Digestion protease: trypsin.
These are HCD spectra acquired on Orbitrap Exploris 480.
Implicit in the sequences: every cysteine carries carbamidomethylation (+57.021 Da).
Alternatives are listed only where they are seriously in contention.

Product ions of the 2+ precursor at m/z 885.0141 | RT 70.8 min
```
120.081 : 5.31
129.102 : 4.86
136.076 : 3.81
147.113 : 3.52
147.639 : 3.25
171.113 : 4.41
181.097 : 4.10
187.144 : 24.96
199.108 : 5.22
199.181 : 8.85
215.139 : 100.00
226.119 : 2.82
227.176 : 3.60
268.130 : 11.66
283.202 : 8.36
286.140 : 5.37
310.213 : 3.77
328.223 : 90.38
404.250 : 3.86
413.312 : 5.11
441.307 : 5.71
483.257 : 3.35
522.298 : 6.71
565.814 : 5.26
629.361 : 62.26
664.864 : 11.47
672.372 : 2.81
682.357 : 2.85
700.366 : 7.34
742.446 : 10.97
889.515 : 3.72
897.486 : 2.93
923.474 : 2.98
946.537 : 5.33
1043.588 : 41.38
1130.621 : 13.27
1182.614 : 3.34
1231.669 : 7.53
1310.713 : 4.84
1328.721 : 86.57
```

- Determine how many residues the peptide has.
  Length: 17 residues.

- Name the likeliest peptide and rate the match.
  {"TLLIPTSPGFLPQTGVK": "99%"}

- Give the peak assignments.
  120.081 Imm-F; 129.102 y(1)-H2O; 147.113 y(1); 171.113 internal PT-CO; 181.097 internal PT-H2O; 187.144 a(2); 199.108 internal PT; 199.181 internal LL-CO; 215.139 b(2); 226.119 internal PQ; 227.176 internal LL; 268.130 internal PTS-H2O; 286.140 internal PTS; 310.213 b(3)-H2O; 328.223 b(3); 404.250 y(4); 413.312 a(4); 441.307 b(4); 483.257 internal PQTGV; 522.298 y(10)^2; 565.814 y(11)^2; 629.361 y(6); 664.864 y(13)^2; 742.446 y(7); 889.515 y(8); 946.537 y(9); 1043.588 y(10); 1130.621 y(11); 1231.669 y(12); 1310.713 y(13)-H2O; 1328.721 y(13)

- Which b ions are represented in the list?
  b2, b3 and b4.